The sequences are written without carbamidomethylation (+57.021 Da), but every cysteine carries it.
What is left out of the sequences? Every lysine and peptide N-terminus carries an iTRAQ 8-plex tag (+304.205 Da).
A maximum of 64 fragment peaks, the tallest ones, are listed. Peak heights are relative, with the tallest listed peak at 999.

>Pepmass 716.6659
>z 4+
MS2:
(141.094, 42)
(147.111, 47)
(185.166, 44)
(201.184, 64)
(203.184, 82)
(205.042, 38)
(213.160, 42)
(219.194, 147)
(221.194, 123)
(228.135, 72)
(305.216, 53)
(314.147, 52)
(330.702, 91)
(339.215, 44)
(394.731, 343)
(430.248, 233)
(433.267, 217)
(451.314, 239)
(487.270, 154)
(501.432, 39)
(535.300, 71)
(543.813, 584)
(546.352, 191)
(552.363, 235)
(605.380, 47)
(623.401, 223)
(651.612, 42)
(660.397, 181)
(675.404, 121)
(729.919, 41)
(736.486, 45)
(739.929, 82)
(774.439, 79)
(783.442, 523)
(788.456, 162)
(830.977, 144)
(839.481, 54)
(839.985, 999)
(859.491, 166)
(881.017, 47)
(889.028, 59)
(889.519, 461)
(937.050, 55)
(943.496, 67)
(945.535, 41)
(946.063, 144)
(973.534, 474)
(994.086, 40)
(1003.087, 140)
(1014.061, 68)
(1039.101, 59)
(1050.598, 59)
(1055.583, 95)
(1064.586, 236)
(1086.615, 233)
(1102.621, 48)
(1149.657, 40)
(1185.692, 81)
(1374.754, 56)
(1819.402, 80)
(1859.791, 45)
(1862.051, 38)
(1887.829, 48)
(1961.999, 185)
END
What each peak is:
y(1) +K: 451.314
y(2) +T: 552.363
y(3) +A: 623.401
y(4) +I: 736.486
y(9)²⁺: 675.404
y(10)²⁺ +E: 739.929
y(11)²⁺ +S: 783.442
y(12)²⁺ +I: 839.985
y(13)²⁺ +V: 889.519
y(14)²⁺ +L: 946.063
y(15)²⁺ +N: 1003.087
y(17)²⁺ +QA: 1102.621
b(1) +Q: 433.267
b(2) +L: 546.352
b(3) +N: 660.397
b(4) +Q: 788.456
b(5) +A: 859.491
b(6) +N: 973.534
b(7) +L: 1086.615
b(8) +V: 1185.692
b(15)²⁺: 1014.061
b(16)²⁺ +T: 1064.586
y(11)-H2O²⁺: 774.439
y(12)-H2O²⁺: 830.977
y(14)-H2O²⁺: 937.050
y(15)-H2O²⁺: 994.086
b(16)-H2O²⁺: 1055.583
a(6): 945.535
LV-CO internal: 185.166
LV internal: 213.160
LN internal: 228.135
NQA internal: 314.147
tag ion: 305.216
Possible peptides:
1. QLNQANLVISEIRNETIATK	99%
Modified residues: only the fixed ones | Bonds covered: 16 of 19

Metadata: The analysed material came from Phaeodactylum tricornutum. The sample: material: cells; fraction: fraction 1. Instrument | LTQ Orbitrap Velos.